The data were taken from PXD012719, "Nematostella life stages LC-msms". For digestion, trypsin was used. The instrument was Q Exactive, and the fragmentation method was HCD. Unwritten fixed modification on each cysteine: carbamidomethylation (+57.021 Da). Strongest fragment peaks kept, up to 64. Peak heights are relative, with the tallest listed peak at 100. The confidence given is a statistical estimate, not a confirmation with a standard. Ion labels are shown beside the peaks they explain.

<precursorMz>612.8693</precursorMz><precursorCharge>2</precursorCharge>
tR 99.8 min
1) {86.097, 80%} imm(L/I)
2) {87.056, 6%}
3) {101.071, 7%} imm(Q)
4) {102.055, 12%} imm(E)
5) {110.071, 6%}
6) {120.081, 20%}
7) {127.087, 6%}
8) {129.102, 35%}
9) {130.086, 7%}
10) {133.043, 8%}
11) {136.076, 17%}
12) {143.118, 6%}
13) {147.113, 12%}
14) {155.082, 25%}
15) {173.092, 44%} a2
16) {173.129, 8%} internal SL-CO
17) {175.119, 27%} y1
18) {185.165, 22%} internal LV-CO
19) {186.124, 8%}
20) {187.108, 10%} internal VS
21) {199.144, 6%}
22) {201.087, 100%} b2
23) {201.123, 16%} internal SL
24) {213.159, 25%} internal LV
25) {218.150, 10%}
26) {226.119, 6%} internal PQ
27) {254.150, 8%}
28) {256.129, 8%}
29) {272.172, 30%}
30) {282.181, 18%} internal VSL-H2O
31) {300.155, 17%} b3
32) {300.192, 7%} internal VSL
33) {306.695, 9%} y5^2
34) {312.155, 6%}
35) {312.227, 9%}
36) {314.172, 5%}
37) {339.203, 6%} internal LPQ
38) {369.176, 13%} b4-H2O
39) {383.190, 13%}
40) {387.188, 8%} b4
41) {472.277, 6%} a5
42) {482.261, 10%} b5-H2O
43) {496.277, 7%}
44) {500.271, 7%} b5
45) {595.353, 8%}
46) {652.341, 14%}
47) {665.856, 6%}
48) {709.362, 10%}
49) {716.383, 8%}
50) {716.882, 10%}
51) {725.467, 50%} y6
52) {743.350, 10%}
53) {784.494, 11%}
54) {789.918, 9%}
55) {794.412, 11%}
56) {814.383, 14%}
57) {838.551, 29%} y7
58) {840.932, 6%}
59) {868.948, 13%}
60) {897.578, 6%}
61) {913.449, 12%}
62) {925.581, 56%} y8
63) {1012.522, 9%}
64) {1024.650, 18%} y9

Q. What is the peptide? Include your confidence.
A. AEVSLLPQLVR
How sure: near certain, 99%

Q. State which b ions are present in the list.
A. b2, b3, b4 and b5.

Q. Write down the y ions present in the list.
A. y1, y5, y6, y7, y8 and y9.

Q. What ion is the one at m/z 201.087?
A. The peak at m/z 201.087 belongs to b2, i.e. the first 2 residues (AE), charge 1+.